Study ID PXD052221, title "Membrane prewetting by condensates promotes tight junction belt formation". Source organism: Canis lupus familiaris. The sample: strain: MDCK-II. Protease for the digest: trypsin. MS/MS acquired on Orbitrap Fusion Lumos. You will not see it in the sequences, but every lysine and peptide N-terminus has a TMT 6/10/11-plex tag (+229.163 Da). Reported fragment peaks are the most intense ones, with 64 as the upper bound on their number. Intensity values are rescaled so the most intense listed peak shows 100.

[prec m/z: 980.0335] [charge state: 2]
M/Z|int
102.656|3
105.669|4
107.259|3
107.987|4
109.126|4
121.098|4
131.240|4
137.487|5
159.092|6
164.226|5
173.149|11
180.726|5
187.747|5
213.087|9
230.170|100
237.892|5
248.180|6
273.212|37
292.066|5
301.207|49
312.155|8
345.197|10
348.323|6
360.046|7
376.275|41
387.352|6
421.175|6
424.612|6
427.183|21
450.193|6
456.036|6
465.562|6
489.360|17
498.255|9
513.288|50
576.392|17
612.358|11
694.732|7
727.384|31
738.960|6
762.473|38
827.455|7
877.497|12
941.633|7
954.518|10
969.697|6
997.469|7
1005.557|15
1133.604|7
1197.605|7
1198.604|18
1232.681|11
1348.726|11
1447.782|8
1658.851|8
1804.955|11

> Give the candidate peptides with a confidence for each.
APDVDVQGADWSLK
Chance of being right: 99%
Alternative assignments: none in contention

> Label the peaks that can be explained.
159.092 imm. W, 213.087 internal-PD, 230.170 whole tag, 273.212 a1, 301.207 b1, 312.155 internal-PDV, 376.275 y1, 427.183 internal-PDVD, 489.360 y2, 513.288 b3, 576.392 y3, 612.358 b4, 727.384 b5, 762.473 y4, 877.497 y5, 954.518 b7, 1005.557 y7, 1133.604 y8, 1197.605 b10, 1232.681 y9, 1658.851 y13

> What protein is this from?
AHNAK nucleoprotein (AHNAK, A0A8C0MJ24), residues 1104 to 1117 (not unique: other genes encoding it, 2).